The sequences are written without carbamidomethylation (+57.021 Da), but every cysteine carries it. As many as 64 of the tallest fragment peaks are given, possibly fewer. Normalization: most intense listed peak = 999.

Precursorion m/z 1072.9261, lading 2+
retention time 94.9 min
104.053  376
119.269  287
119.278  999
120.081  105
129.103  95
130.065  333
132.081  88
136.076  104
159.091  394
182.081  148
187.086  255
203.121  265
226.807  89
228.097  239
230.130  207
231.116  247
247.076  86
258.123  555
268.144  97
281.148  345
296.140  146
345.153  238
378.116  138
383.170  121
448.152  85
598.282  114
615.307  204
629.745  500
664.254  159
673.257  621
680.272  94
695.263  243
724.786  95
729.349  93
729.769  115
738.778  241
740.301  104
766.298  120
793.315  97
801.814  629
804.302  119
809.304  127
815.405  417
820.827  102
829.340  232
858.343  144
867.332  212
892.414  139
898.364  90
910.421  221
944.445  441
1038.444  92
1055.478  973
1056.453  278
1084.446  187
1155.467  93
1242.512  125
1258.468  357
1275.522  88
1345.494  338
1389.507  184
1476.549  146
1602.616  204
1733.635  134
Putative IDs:
* AWSPDNEHFASGGMDMMVY - confident
Elemental formula: C93H129N23O30S3; Calculated mass: 2143.8438 Da; Mass error: -2.9 ppm; Share of listed intensity explained: 33%; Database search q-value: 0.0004; Source protein: WD repeat-containing protein 1 (WDR1, O75083); Protein positions: 539-557; Organism: Homo sapiens; Precursor neutral mass: 2143.838 Da; Stretches of unproven order: A1-W2, P4-F9, G12-D15
Peaks accounted for:
ion	m/z
imm. M	104.053
imm. F	120.081
imm. Y	136.076
imm. W	159.091
y1	182.081
a2	230.130
b2	258.123
y2	281.148
b3	345.153
int MDM	378.116
y12-H2O^2	664.254
int PDNEHF	740.301
b15^2	801.814
b16-H2O^2	858.343
b16^2	867.332
a9	1056.453
b9	1084.446
b10	1155.467
b11	1242.512
b15	1602.616
b16	1733.635

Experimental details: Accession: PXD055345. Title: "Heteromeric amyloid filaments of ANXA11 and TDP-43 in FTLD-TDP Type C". Organism of origin: Homo sapiens. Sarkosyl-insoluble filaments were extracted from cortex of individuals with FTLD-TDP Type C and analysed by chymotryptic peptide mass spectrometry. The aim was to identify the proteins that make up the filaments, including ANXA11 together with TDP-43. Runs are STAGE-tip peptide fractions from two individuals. The sample: material: prefrontal cortex, sarkosyl-insoluble filament extract; clinical group: FTLD-TDP type C; extract: sarkosyl-insoluble, chymotrypsin digest; fraction: 5. Proteolysis: chymotrypsin. Spectra were acquired by HCD fragmentation; the instrument was Q Exactive Plus.